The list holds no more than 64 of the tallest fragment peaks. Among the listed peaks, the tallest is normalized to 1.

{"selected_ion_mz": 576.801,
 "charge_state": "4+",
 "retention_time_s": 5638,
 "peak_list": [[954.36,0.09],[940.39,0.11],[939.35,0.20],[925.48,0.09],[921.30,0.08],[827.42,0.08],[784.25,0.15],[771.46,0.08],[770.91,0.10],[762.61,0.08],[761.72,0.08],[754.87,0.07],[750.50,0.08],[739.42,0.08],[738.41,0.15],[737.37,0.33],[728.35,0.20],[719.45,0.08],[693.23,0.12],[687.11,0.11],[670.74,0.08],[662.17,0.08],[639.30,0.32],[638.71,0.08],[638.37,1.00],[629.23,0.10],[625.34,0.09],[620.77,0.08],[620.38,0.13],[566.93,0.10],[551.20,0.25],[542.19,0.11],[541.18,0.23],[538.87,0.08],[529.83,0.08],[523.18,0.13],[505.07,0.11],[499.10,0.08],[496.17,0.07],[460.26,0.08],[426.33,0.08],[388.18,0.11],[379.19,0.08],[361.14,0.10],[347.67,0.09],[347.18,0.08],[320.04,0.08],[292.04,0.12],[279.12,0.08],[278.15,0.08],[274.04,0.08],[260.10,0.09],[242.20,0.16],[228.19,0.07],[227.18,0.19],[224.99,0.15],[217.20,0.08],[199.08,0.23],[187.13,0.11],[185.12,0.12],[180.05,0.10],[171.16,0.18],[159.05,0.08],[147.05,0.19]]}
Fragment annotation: 147.05 y_1, 224.99 b_2, 242.20 y_2-H2O, 260.10 y_2, 278.15 b_3-H2O, 347.18 y_3, 541.18 b_6, 551.20 y_5, 638.37 y_6, 737.37 y_7, 738.41 y_7 iso1, 784.25 b_16(2+), 921.30 b_10-H2O, 939.35 b_10, 940.39 b_10 iso1
Leading candidate: HSASGTPTSIKSADNLVSGFSLK
Confidence in the match: very strong
Elemental formula: C99H162N28O35
Explained intensity: 39%
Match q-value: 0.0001
Observed mass: 2303.175 Da
Order not shown by the fragments: H1-S2, A3-T6, P7-I10, K11-L16, G19-F20

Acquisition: The sample material stems from Mus musculus. Protease: trypsin. Fragment masses are of low resolution, good to about 0.5 m/z.